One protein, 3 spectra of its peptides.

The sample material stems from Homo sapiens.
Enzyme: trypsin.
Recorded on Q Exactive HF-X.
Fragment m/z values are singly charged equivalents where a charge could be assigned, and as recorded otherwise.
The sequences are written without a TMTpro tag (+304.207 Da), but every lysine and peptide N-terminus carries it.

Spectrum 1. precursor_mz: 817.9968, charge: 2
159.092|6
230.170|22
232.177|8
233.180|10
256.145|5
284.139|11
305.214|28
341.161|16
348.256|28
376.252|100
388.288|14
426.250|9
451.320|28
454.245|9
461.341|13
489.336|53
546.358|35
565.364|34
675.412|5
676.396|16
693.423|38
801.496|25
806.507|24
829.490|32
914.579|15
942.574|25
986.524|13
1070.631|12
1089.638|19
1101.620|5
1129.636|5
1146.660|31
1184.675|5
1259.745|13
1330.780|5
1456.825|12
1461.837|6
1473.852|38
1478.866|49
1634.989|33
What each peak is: 159.092 imm. W, 256.145 PW-CO internal, 284.139 PW internal, 305.214 tag ion, 341.161 GPW internal, 348.256 a1+, 376.252 b1+, 451.320 y1+, 454.245 IGPW internal, 461.341 a2+, 489.336 b2+, 546.358 b3+, 565.364 y2+, 675.412 y3-H2O+, 676.396 y3-NH3+, 693.423 y3+, 801.496 a5+, 806.507 y4+, 829.490 b5+, 914.579 a6+, 942.574 b6+, 1070.631 b7+, 1089.638 y6+, 1129.636 y7-NH3+, 1146.660 y7+, 1184.675 b8+, 1259.745 y8+, 1634.989 p+
Assignment: AIGPWIQNK
How sure: confident

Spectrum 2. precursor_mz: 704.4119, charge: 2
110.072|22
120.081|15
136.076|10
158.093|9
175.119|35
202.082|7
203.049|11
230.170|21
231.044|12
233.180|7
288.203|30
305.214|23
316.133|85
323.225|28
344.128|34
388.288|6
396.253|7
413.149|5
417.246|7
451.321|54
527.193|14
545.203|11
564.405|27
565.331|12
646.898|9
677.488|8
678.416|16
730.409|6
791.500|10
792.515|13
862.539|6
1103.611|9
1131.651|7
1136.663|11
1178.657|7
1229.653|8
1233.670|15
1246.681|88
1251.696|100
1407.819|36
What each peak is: 136.076 imm. Y, 158.093 y1-NH3+, 175.119 y1+, 288.203 y2+, 305.214 tag ion, 417.246 y3+, 565.331 b2+, 678.416 b3+, 730.409 y6+, 791.500 b4+, 862.539 b5+, 1407.819 p+
Assignment: PYILAEELR
How sure: confident

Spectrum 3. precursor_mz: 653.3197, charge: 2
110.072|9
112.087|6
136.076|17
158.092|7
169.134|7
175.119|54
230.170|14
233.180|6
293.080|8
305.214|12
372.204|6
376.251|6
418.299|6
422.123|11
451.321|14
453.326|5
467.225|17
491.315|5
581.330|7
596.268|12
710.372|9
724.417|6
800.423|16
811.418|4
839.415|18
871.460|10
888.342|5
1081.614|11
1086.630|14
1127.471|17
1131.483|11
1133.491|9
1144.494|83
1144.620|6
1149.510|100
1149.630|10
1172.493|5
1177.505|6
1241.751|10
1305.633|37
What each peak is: 112.087 imm. R-NH3, 136.076 imm. Y, 158.092 y1-NH3+, 175.119 y1+, 305.214 tag ion, 418.299 b1+, 422.123 M(+31.99)EE internal, 467.225 y3+, 581.330 b2+, 596.268 y4+, 710.372 b3+, 811.418 a4+, 839.415 b4+, 888.342 y6+, 1305.633 p+
Assignment: LM(+31.99)EEYER
How sure: probable

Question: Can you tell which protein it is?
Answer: Alpha-actinin-2 (ACTN2, P35609).

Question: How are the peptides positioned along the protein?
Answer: LMEEYER (282-288), AIGPWIQNK (648-656), PYILAEELR (843-851).

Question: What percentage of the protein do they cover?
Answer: Of 894 residues, they cover 25 (3%).